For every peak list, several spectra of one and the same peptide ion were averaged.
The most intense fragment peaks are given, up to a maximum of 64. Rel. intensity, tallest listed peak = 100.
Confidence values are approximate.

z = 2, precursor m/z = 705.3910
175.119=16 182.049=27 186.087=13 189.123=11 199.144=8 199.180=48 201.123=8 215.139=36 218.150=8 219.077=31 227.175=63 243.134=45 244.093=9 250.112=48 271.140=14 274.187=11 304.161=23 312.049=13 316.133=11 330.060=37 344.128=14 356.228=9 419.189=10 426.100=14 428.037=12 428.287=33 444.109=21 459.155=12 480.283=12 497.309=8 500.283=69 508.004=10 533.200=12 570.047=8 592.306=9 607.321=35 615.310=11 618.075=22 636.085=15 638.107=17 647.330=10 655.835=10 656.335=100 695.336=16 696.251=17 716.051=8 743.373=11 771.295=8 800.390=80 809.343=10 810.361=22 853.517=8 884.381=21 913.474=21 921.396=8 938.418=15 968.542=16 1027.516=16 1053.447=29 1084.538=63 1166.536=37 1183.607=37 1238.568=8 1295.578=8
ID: ILVGNLGQDPEVR 99%
Modifications: none
Chemical formula: C61H104N18O20
Theoretical neutral mass: 1408.7674 Da
Matched intensity: 35%
Backbone bonds with an ion: 10 of 12
Protein's organism: Escherichia coli
Residues the ladder does not order: P10-E11
Explained peaks:
175.119 → y1
199.180 → a2
227.175 → b2
271.140 → internal VGN
274.187 → y2
480.283 → b5-NH3
497.309 → b5
500.283 → y4
592.306 → y11 2+
615.310 → y5
743.373 → y6
800.390 → y7
913.474 → y8
1027.516 → y9
1084.538 → y10
1183.607 → y11

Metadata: The sample was sourced from Escherichia coli. Fragmentation technique: HCD.